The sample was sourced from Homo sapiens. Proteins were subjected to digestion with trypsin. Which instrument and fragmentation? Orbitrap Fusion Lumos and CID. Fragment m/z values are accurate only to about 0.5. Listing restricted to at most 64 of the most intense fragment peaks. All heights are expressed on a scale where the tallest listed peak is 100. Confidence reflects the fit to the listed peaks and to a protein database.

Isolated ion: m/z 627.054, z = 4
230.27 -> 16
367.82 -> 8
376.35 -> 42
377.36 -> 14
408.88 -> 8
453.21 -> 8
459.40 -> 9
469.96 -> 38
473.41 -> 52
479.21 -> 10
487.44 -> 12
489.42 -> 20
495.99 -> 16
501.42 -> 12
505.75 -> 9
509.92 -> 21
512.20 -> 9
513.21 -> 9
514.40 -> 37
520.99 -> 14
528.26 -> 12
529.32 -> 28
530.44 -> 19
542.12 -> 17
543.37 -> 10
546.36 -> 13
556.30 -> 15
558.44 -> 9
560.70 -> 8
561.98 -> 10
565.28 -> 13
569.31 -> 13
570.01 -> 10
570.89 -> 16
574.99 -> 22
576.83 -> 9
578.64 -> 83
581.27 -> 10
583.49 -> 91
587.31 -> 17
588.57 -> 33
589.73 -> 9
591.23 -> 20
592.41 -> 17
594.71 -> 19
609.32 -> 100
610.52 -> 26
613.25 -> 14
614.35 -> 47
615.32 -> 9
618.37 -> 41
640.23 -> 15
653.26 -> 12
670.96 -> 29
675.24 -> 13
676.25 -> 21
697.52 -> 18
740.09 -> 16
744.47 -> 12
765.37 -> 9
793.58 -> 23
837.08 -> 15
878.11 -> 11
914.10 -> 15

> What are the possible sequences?
[TMT6plex]-GDSET[Phospho]DLEALFNAVM[Oxidation]NPK[TMT6plex]
Posterior probability: 85%
Lower-ranked matches: [TMT6plex]-GDS[Phospho]ETDLEALFNAVM[Oxidation]NPK[TMT6plex] (prob. 15%)

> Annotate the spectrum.
- y1, 376.35
- y2, 473.41
- y3, 587.31
- y4(2+), 367.82
- y6(2+), 453.21
- y8(2+), 583.49
- y11(2+), 740.09
- b4, 618.37
- b7(2+), 514.40
- b9(2+), 614.35
- b10(2+), 670.96
- b11(2+), 744.47
- b13(2+), 837.08
- b9-H3PO4(2+), 565.28
- y1+i, 377.36

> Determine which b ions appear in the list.
b4, b7, b9, b10, b11 and b13.

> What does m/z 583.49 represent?
Ion y8(2+) is the peak at m/z 583.49: the last 8 residues (FNAVMNPK), charge 2+.

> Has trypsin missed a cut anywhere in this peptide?
None.